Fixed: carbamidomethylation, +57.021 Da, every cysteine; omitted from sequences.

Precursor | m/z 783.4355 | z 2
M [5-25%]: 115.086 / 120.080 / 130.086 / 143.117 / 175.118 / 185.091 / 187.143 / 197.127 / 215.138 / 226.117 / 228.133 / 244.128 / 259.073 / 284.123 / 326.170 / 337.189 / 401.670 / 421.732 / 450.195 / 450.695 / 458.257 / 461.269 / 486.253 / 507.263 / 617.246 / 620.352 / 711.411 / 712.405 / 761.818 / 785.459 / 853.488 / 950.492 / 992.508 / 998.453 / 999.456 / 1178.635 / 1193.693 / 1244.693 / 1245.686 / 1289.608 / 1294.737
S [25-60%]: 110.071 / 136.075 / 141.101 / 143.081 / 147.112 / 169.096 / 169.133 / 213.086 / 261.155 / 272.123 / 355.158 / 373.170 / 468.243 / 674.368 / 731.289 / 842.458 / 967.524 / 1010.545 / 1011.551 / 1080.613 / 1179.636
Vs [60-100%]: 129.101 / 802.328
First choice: AAETLLNAAHITVNK
Confidence: near certain
Also possible: none found
Molecular formula: C68H116N20O22
Calculated mass: 1564.8573 Da
Error: -0.5 ppm
Cleavages seen: 11 of 14
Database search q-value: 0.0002
Precursor neutral mass: 1564.856 Da
Order taken from the database: T12-V13
Assigned peaks: {"110.071": "imm. H", "115.086": "a2", "129.101": "y1-H2O", "130.086": "y1-NH3", "143.081": "b2", "147.112": "y1", "244.128": "a3", "261.155": "y2", "272.123": "b3", "355.158": "b4-H2O", "373.170": "b4", "458.257": "a5", "461.269": "y4", "468.243": "b5-H2O", "486.253": "b5", "711.411": "y6", "853.488": "y8", "950.492": "y9-NH3", "967.524": "y9", "992.508": "b10", "1080.613": "y10", "1193.693": "y11", "1294.737": "y12"}

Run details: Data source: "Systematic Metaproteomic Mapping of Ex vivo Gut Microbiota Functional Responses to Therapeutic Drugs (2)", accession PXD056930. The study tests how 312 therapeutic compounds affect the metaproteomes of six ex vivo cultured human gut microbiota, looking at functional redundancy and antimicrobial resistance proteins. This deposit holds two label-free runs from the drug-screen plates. Digestion enzyme: trypsin. The instrument in this experiment was Orbitrap Exploris 480; ions were fragmented by HCD.